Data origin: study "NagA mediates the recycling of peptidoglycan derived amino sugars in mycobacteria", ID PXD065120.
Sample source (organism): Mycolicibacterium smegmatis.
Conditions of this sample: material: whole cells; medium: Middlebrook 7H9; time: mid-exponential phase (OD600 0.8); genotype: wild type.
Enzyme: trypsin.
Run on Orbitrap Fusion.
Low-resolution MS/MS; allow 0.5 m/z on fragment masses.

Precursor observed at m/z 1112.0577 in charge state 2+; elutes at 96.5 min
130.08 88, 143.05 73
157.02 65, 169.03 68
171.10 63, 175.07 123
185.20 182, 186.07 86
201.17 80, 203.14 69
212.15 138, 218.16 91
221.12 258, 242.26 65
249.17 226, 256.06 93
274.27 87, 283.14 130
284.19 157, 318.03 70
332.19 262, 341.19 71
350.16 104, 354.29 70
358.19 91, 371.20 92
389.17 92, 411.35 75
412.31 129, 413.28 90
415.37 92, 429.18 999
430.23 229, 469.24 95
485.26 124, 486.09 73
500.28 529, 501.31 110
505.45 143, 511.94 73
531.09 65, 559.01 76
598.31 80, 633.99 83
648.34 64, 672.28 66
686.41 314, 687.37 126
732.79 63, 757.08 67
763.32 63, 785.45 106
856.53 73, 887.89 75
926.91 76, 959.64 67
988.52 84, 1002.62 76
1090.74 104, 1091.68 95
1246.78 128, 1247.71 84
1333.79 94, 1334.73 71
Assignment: TFTTADGPVSGVSFAVWAPNAK
Conf.: firm
Could also be: none close
PTMs: none; Molecular formula: C102H151N25O31; Monoisotopic mass: 2222.1008 Da; Share of listed intensity explained: 55%; Bond coverage: 11 of 21; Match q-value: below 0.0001; From protein: 1,4-alpha-glucan branching enzyme GlgB (glgB, A0R1Y4); Position in protein: 141-162; Organism: Mycolicibacterium smegmatis
Ions assigned: 218.16 [y(2) +AK], 429.18 [y(4) +PN], 500.28 [y(5) +A], 686.41 [y(6) +W], 785.45 [y(7) +V], 856.53 [y(8) +A], 1090.74 [y(10) +SF], 1246.78 [y(12) +GV], 1333.79 [y(13) +S], 249.17 [b(2) +TF], 350.16 [b(3) +T], 130.08 [y(1)-NH3], 201.17 [y(2)-NH3], 411.35 [y(4)-H2O], 412.31 [y(4)-NH3], 221.12 [a(2)], 763.32 [a(8)], 332.19 [y(3) or b(3)-H2O], 430.23 [y(4) M+1], 501.31 [y(5) M+1], 687.37 [y(6) M+1], 1247.71 [y(12) M+1], 1334.73 [y(13) M+1]